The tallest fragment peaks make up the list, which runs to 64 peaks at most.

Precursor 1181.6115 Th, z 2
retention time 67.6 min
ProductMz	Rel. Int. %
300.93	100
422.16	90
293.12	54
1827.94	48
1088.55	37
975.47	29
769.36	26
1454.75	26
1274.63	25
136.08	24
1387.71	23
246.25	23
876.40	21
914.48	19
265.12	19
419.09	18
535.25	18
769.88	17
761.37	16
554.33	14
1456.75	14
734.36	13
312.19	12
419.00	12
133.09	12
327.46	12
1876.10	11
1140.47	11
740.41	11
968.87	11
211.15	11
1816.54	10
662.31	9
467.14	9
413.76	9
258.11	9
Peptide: YEELPLTELWLVDVEAGEEK [0.90]
Molecular formula: C108H164N22O37; Error: +19.3 ppm; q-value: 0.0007; Protein match: 6-phospho-beta-glucosidase (RAK27_07060, A0AAW9JP56); Location: 28-47
Matched peaks:
| m/z | ion |
|---|---|
| 136.08 | Y immonium |
| 211.15 | internal LP |
| 258.11 | internal EAG |
| 265.12 | a2 |
| 293.12 | b2 |
| 312.19 | internal PLT |
| 422.16 | b3 |
| 535.25 | b4 |
| 554.33 | internal PLTEL |
| 662.31 | y6 |
| 740.41 | internal PLTELW |
| 761.37 | y7 |
| 876.40 | y8 |
| 914.48 | y16++ |
| 975.47 | b8 |
| 1088.55 | b9 |
| 1274.63 | b10 |
| 1387.71 | b11 |
| 1827.94 | y16 |

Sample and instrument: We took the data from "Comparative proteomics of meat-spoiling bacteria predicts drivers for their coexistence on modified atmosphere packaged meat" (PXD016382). Sample conditions: material: bacterial cells; medium: meat simulation medium; time: exponential growth phase. Cleaved with trypsin. Instrument = Q Exactive HF-X; fragmentation = HCD.